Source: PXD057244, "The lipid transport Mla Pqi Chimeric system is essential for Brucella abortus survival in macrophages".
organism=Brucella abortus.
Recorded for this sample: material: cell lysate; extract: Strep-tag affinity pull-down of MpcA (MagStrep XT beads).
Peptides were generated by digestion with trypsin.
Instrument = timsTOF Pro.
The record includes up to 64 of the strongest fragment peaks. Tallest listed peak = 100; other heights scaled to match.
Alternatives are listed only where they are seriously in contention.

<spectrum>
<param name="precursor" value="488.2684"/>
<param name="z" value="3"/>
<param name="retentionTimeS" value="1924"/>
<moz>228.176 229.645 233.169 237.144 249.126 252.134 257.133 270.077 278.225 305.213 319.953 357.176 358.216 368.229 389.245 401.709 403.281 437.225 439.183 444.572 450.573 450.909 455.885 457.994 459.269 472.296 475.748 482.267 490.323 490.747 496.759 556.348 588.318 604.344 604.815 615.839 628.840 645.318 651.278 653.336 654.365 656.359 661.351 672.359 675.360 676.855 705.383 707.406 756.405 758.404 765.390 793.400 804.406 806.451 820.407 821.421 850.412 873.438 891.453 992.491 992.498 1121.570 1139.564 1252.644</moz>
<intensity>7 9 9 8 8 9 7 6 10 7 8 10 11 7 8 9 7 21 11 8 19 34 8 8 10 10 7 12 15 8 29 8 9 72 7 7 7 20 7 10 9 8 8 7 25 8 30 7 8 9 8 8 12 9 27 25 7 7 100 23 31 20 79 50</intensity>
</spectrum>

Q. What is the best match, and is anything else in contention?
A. LPLFTADTDSVKR (confidence 0.99)

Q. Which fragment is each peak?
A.
m/z 604.344: y(5)
m/z 705.383: y(6)
m/z 820.407: y(7)
m/z 891.453: y(8)
m/z 992.498: y(9)
m/z 496.759: y(9) 2+
m/z 1139.564: y(10)
m/z 1252.644: y(11)
m/z 675.360: y(12) 2+
m/z 450.573: y(12) 3+
m/z 758.404: b(7)
m/z 472.296: y(4)-NH3
m/z 401.709: y(7)-H2O 2+
m/z 873.438: y(8)-H2O
m/z 437.225: y(8)-H2O 2+
m/z 1121.570: y(10)-H2O
m/z 482.267: prec-H2O 3+
m/z 645.318: int. PLFTAD